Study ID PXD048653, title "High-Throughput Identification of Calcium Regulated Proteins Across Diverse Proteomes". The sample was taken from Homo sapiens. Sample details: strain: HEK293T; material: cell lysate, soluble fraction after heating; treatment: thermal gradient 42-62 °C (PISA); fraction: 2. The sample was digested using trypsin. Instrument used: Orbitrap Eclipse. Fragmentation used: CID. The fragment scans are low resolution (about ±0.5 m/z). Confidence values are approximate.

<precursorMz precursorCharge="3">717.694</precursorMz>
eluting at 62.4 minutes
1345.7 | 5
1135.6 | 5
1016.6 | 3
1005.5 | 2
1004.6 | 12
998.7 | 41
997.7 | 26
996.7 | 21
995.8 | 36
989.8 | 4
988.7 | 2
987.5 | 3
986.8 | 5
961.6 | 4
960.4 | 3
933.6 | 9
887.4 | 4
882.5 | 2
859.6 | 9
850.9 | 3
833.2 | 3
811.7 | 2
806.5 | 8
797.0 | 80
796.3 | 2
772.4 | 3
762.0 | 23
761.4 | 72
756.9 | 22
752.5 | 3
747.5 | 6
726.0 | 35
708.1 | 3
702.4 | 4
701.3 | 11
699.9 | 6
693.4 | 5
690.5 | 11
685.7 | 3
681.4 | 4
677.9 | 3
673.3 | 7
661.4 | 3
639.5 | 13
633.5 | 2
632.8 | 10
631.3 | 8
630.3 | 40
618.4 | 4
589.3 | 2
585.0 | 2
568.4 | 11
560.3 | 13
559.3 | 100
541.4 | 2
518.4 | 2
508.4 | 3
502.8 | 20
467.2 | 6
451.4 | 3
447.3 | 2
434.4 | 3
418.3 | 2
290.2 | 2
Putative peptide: (+304.21)-EC(+57.02)VLPGGETAGDMGK(+304.21) + a sodium ion in place of a proton (+21.982 Da) (site open) 90%
Protein's organism: Homo sapiens
Neutral mass: 2150.060 Da
Peak labels: y1 451.4, y2 508.4, y3 639.5, y11++ 673.3, b3 693.4, b12++ 756.9, b4 806.5, y14++ 859.6, y6-NH3 887.4, b6 960.4, y7-H2O 987.5, y7-H2O isotope 988.7, y11 1345.7